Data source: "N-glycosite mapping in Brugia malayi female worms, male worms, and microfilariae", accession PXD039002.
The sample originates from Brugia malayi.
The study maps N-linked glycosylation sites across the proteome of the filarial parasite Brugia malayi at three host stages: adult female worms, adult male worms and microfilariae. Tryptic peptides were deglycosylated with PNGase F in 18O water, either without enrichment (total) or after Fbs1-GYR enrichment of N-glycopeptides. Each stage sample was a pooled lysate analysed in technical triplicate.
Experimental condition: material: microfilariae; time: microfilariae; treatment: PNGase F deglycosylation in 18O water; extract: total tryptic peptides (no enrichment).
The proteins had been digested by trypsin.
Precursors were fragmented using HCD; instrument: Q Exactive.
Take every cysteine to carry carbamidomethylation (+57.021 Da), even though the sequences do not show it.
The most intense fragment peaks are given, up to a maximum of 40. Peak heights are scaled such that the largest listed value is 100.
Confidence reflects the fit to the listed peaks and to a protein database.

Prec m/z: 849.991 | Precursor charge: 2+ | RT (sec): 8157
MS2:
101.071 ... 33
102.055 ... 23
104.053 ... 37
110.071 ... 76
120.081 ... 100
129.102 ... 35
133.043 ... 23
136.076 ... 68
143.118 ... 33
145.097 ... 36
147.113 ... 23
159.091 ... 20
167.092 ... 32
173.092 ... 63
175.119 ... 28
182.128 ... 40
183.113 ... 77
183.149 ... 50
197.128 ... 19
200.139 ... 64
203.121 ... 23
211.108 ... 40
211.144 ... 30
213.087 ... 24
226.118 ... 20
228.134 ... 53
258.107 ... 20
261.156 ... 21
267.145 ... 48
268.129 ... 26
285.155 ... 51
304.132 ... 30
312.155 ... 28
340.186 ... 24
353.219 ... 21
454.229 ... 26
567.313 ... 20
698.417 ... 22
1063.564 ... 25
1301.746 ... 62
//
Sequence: QVGIPLENIVVYLNK
Confidence: probable, 90%
Modified residues: none; Chemical formula: C79H131N19O22; Calculated mass: 1697.9716 Da; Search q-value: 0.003; Source protein: Elongation factor Tu, mitochondrial (Bma-tufm-1, A0A4E9F3W6); Protein's organism: Brugia malayi; Order taken from the database: Q1-V2, P5-L13
Annotation:
147.113,y1
261.156,y2
1301.746,y11
228.134,b2
285.155,b3
129.102,y1-H2O
211.108,b2-NH3
267.145,b3-H2O
268.129,b3-NH3
101.071,a1
200.139,a2
340.186,internal PLE
454.229,internal PLEN
567.313,internal PLENI
102.055,immonium E
136.076,immonium Y